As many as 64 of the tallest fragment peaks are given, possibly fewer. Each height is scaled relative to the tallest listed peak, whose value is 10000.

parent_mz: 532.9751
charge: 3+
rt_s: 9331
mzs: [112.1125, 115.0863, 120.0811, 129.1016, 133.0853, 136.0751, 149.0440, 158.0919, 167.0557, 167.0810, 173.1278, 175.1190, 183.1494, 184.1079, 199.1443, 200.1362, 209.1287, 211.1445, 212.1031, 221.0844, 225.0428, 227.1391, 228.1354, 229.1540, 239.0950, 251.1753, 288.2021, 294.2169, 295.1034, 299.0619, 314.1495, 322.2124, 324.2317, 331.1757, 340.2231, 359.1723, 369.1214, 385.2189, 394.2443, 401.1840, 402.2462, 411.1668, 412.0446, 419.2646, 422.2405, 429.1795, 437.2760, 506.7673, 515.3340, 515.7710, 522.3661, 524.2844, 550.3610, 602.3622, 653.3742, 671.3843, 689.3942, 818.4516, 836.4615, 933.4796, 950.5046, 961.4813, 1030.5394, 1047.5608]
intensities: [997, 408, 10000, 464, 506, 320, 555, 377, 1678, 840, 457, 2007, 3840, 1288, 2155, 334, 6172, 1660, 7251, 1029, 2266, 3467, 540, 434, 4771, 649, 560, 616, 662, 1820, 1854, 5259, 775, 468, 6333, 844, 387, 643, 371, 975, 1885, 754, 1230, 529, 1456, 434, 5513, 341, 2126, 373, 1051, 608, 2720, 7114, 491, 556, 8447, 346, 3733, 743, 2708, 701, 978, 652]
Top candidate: [Delta:H(2)C(2)]-ISLPLPNFSSLNLR, 0.90
Mods: an acetaldehyde adduct on the N-terminus
Calculated mass: 1595.9035 Da
Error: -0.0 ppm
Share of listed intensity explained: 78%
Cleavages seen: 12 of 13
From protein: Vimentin (VIM, P08670)
Position in protein: 411-424
Organism: Homo sapiens
Neutral mass: 1595.903 Da
What each peak is: 112.11 is a1 | 120.08 is imm(F) | 158.09 is y1-NH3 | 175.12 is y1 | 183.15 is int(LP-CO) | 184.11 is int(PN-CO) | 199.14 is a2 | 209.13 is b2-H2O | 211.14 is int(LP) | 212.10 is int(PN) | 227.14 is b2 | 228.14 is int(LN) | 288.20 is y2 | 322.21 is b3-H2O | 340.22 is b3 | 359.17 is int(PNF) | 385.22 is y3-NH3 | 402.25 is y3 | 419.26 is b4-H2O | 422.24 is int(PLPN) | 437.28 is b4 | 515.33 is y4 | 515.77 is y9-NH3 2+ | 522.37 is a5 | 524.28 is y9 2+ | 550.36 is b5 | 602.36 is y5 | 671.38 is y6-H2O | 689.39 is y6 | 818.45 is y7-H2O | 836.46 is y7 | 933.48 is y8-NH3 | 950.50 is y8 | 1030.54 is y9-NH3 | 1047.56 is y9

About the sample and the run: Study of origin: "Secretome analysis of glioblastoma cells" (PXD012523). The biological source of the sample is Homo sapiens. Conditions of this sample: strain: LN308 glioblastoma cell line; material: conditioned medium (secretome); medium: serum-free DMEM; extract: ethanol-precipitated proteins, tryptic digest. For digestion, trypsin was used. For these measurements the instrument was Q Exactive and fragmentation was done by HCD.